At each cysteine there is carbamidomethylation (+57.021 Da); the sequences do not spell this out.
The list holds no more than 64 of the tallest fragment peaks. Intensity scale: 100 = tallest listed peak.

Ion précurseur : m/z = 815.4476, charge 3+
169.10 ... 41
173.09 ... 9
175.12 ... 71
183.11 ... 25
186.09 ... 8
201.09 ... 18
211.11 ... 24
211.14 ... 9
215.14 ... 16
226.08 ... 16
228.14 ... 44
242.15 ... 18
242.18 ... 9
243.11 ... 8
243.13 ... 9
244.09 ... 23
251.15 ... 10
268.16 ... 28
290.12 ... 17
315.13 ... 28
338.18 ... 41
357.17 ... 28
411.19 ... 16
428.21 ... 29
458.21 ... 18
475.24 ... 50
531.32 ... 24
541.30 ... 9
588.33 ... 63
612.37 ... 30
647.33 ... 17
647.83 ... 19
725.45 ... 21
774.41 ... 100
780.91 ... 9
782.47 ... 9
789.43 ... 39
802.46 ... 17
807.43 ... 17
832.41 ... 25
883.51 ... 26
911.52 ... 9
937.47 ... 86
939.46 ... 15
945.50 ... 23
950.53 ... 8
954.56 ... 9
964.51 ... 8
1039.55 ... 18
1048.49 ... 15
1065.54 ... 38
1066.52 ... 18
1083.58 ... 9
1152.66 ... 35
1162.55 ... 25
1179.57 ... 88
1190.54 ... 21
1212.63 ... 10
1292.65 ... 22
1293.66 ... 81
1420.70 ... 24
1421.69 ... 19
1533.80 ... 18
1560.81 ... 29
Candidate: LNEALKLELGAINQYWLHYR
Estimated probability: 90%
Calculated monoisotopic mass: 2443.3012 Da
Precursor mass error: +8.1 ppm
Matched intensity: 62%
Bonds covered: 16 of 19
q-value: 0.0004
Precursor neutral mass: 2443.321 Da
Residues whose order the peaks leave open: L1-N2, K6-L7, G10-A11
Annotation: 175.12 y1, 338.18 y2, 475.24 y3, 588.33 y4, 774.41 y5, 937.47 y6, 1065.54 y7, 1179.57 y8, 1292.65 y9, 1420.70 y11, 1533.80 y12, 228.14 b2, 357.17 b3, 428.21 b4, 541.30 b5, 782.47 b7, 911.52 b8, 1152.66 b11, 458.21 y3-NH3, 1048.49 y7-NH3, 1162.55 y8-NH3, 211.11 b2-NH3, 411.19 b4-NH3, 173.09 internal EA-CO, 201.09 internal EA, 215.14 internal LE-CO, 226.08 internal NE-H2O, 242.15 internal LGA, 242.18 internal LK, 243.11 internal NQ, 243.13 internal LE, 244.09 internal NE, 251.15 internal LH, 315.13 internal NEA

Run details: The sample under study is from Hyphomicrobium sp. MC8b. Sample conditions: strain: MC8b; material: cells; medium: mineral minimal medium; time: exponential phase; genome: PRJEB40967. enzyme=trypsin. MS instrument: Q Exactive HF.